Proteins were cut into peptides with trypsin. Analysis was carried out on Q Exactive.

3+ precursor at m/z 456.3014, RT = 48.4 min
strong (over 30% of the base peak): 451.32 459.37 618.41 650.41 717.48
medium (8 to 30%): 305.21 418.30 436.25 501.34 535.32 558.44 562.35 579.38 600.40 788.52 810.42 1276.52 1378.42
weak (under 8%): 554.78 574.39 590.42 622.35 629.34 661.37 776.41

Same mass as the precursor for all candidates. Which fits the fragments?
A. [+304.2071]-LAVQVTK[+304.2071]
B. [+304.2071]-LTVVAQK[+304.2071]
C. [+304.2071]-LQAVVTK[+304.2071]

Answer: B

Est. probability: 98%
Identified fragments: 451.32 y1 | 579.38 y2 | 650.41 y3 | 418.30 b1 | 618.41 b3 | 717.48 b4 | 788.52 b5 | 562.35 y2-NH3 | 501.34 b2-H2O | 600.40 b3-H2O | 590.42 a3 | 305.21 tag ion